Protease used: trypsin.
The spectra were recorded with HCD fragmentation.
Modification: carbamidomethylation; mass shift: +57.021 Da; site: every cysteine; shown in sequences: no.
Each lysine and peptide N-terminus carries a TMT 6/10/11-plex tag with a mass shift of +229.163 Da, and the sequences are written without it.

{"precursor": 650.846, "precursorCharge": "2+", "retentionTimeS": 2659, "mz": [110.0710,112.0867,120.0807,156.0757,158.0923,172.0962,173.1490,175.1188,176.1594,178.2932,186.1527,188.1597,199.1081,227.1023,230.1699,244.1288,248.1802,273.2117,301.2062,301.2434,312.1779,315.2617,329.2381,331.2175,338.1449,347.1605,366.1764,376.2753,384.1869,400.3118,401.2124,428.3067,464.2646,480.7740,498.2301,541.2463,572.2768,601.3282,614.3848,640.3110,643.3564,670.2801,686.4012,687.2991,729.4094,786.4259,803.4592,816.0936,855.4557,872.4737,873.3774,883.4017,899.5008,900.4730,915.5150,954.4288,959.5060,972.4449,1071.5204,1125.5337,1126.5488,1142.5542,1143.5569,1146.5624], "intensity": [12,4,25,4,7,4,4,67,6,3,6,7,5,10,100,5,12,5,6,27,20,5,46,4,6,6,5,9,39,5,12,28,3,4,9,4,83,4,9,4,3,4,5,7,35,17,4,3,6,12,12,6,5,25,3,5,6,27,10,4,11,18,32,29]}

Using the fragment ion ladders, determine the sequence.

Converting the precursor at m/z 650.846 (2+) to neutral mass gives 1299.677 Da.

y series | from C-terminus | start H2O + H+ (19.018):
y1 175.1188: +156.1010 = R
y3 401.2124: +226.0936 = a gap that may be E + P (this step gives no order)
y5 572.2768: +171.0644 = a gap that may be G + N (this step gives no order)
y6 687.2991: +115.0223 = D
y7 873.3774: +186.0783 = W
y8 972.4449: +99.0675 = V
What remains between the final y ion and the whole peptide (MH+)? 328.24 = V with the terminal +229.16

b series, N-terminal residue first, counted from a proton (1.007):
b1 329.2381: +328.2308 = V with the terminal +229.16
b2 428.3067: +99.0686 = V
b3 614.3848: +186.0781 = W
b4 729.4094: +115.0246 = D
b5 786.4259: +57.0165 = G
b6 900.4730: +114.0471 = N
Subtract the last b ion from the whole peptide (MH+, less water): 382.20 = a gap, not read here

These singly charged ions give only part of the sequence: VVWDGN{226.0936}R.

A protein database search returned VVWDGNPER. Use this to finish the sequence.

226.0936: PE, 226.095 by calculation
Total: 1299.677 Da calculated, 1299.677 Da from the precursor.

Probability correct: 0.99
Fragment assignments: 112.09 is R-NH3 immonium; 158.09 is y1-NH3; 175.12 is y1; 199.11 is internal PE-CO; 227.10 is internal PE; 230.17 is cleaved tag; 301.24 is a1; 329.24 is b1; 384.19 is y3-NH3; 400.31 is a2; 401.21 is y3; 428.31 is b2; 498.23 is y4-NH3; 572.28 is y5; 614.38 is b3; 670.28 is y6-NH3; 687.30 is y6; 729.41 is b4; 786.43 is b5; 872.47 is a6; 873.38 is y7; 900.47 is b6; 954.43 is y8-H2O; 972.44 is y8